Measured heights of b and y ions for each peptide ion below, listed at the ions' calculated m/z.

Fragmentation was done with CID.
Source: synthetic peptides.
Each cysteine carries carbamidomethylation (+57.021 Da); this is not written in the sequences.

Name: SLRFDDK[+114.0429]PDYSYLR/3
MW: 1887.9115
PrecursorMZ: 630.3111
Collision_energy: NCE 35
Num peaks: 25
201.123 10 b2
288.203 30 y2
357.224 90 b3
451.266 160 y3
457.224 999 y7^2
488.746 669 b7^2
504.293 40 b4
537.272 60 b8^2
538.298 410 y4
578.293 589 y8^2
594.786 190 b9^2
619.320 210 b5
635.807 20 y9^2
676.318 120 b10^2
693.320 10 y10^2
701.362 500 y5
719.833 60 b11^2
734.347 490 b6
766.854 30 y11^2
801.365 40 b12^2
816.389 200 y6
844.905 40 y12^2
857.907 60 b13^2
913.441 949 y7
976.485 559 b7

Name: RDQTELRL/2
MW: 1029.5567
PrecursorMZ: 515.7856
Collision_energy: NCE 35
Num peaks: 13
272.135 193 b2
288.203 354 y2
400.194 64 b3
401.287 999 y3
437.735 64 y7^2
450.238 516 b7^2
501.242 97 b4
630.284 999 b5
631.377 258 y5
743.368 161 b6
759.436 161 y6
874.463 64 y7
899.469 32 b7

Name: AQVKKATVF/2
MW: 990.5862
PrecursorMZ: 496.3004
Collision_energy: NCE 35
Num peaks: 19
166.086 406 y1
200.103 952 b2
265.155 219 y2
299.171 312 b3
313.703 31 b6^2
347.218 31 y6^2
366.202 31 y3
396.753 593 y7^2
413.761 437 b8^2
427.266 47 b4
437.239 62 y4
460.782 203 y8^2
555.361 109 b5
565.334 281 y5
626.398 187 b6
693.429 718 y6
727.446 343 b7
792.498 999 y7
826.515 219 b8

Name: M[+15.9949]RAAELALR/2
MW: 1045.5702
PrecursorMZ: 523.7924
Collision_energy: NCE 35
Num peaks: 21
175.119 314 y1
223.613 116 b4^2
288.203 58 y2
301.187 12 y5^2
304.144 70 b2
344.676 35 b6^2
359.240 93 y3
375.181 35 b3
380.195 93 b7^2
436.737 46 b8^2
446.218 35 b4
450.275 93 y8^2
472.324 999 y4
575.261 697 b5
601.367 93 y5
672.404 244 y6
688.345 116 b6
743.441 476 y7
759.382 314 b7
872.466 523 b8
899.542 12 y8

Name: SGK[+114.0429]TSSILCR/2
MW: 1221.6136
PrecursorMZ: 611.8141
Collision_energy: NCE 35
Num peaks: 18
175.119 20 y1
324.679 10 y5^2
335.150 280 y2
387.199 609 b3
388.201 60 b7^2
448.234 460 y3
488.246 330 b4
539.787 649 y8^2
561.318 210 y4
568.298 80 y9^2
575.278 120 b5
648.350 240 y5
662.310 60 b6
735.382 659 y6
775.394 230 b7
836.429 999 y7
888.479 180 b8
1048.509 90 b9

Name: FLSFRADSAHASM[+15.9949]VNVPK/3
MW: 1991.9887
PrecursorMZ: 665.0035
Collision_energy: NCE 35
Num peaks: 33
244.166 187 y2
261.160 42 b2
343.234 42 y3
352.194 21 y6^2
419.216 21 b7^2
457.277 21 y4
462.732 21 b8^2
499.758 208 y9^2
535.277 42 y10^2
556.345 62 y5
566.780 437 b10^2
578.793 312 y11^2
602.299 333 b11^2
636.306 146 y12^2
645.815 270 b12^2
651.361 62 b5
703.381 42 y6
719.333 83 b13^2
722.398 21 b6
749.875 21 y14^2
768.867 146 b14^2
790.413 270 y7
823.409 62 y15^2
825.888 270 b15^2
837.425 312 b7
861.450 520 y8
866.925 375 y16^2
875.422 999 b16^2
923.949 104 b17^2
924.457 62 b8
995.495 270 b9
998.509 42 y9
1132.553 62 b10

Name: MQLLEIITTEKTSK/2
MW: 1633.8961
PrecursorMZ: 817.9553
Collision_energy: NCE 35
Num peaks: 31
260.106 250 b2
335.193 120 y3
373.190 420 b3
454.258 30 y8^2
463.287 160 y4
486.274 140 b4
510.800 20 y9^2
575.322 30 y10^2
592.330 140 y5
615.317 210 b5
631.864 40 y11^2
650.863 30 b11^2
688.406 440 y12^2
693.378 340 y6
701.387 60 b12^2
728.401 300 b6
744.903 120 b13^2
752.435 80 y13^2
794.425 789 y7
841.485 120 b7
907.509 999 y8
942.533 40 b8
1020.594 819 y9
1043.581 40 b9
1149.636 939 y10
1172.623 40 b10
1262.720 490 y11
1300.718 20 b11
1375.804 310 y12
1401.766 70 b12
1488.798 70 b13

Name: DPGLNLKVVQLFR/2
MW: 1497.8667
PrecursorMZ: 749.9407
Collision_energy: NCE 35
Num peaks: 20
270.108 20 b3
322.187 60 y2
383.193 40 b4
435.271 90 y3
497.235 20 b5
558.848 30 y9^2
563.330 150 y4
615.390 110 y10^2
643.901 190 y11^2
662.398 120 y5
662.885 70 b12^2
692.427 999 y12^2
738.414 60 b7
761.467 110 y6
837.483 60 b8
936.551 80 b9
1064.610 50 b10
1116.689 80 y9
1177.694 50 b11
1324.762 40 b12

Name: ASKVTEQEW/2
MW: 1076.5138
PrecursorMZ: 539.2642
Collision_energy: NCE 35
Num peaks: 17
159.076 30 b2
205.097 430 y1
287.171 100 b3
334.140 160 y2
386.240 280 b4
437.219 420 b8^2
460.230 190 y7^2
462.198 240 y3
487.287 460 b5
503.746 60 y8^2
591.241 220 y4
616.330 310 b6
692.289 270 y5
744.389 370 b7
791.357 210 y6
873.431 999 b8
919.452 80 y7

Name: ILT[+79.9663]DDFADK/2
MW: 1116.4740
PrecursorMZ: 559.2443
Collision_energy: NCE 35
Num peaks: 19
227.175 420 b2
240.626 30 y4^2
262.140 110 y2
298.140 30 y5^2
333.177 150 y3
355.653 140 y6^2
408.189 190 b3
446.160 220 y7^2
480.245 280 y4
502.702 260 y8^2
523.216 370 b4
595.272 220 y5
638.243 190 b5
710.299 290 y6
785.312 170 b6
856.349 80 b7
891.313 999 y7
971.376 130 b8
1004.397 210 y8

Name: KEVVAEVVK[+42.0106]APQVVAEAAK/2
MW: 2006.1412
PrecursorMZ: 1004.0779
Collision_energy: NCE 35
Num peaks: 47
289.187 10 y3
357.213 30 b3
418.230 10 y4
456.282 40 b4
456.761 10 y9^2
489.267 90 y5
492.280 30 y10^2
527.319 100 b5
588.335 80 y6
596.850 30 b11^2
656.361 120 b6
660.880 20 b12^2
676.401 20 y13^2
687.404 70 y7
710.414 40 b13^2
740.922 40 y14^2
755.430 200 b7
759.948 10 b14^2
776.441 20 y15^2
795.467 30 b15^2
815.462 130 y8
825.975 90 y16^2
854.498 440 b8
859.988 60 b16^2
875.509 50 y17^2
895.507 60 b17^2
912.515 999 y9
931.025 90 b18^2
940.030 90 y18^2
983.552 939 y10
1024.604 500 b9
1095.641 749 b10
1153.658 649 y11
1192.694 30 b11
1252.726 490 y12
1320.752 40 b12
1351.794 250 y13
1419.821 100 b13
1480.837 200 y14
1518.889 100 b14
1551.874 160 y15
1589.926 20 b15
1650.943 50 y16
1718.969 50 b16
1750.011 20 y17
1790.006 10 b17
1861.043 20 b18

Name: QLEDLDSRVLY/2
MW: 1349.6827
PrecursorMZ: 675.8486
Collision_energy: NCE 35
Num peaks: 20
242.150 35 b2
295.165 116 y2
371.193 23 b3
394.234 23 y3
479.235 70 b8^2
486.219 23 b4
528.770 558 b9^2
550.335 35 y4
555.277 12 y9^2
585.312 999 b10^2
599.304 35 b5
637.367 151 y5
714.330 46 b6
752.394 174 y6
865.478 58 y7
957.464 46 b8
980.505 81 y8
1056.532 209 b9
1109.547 93 y9
1169.616 46 b10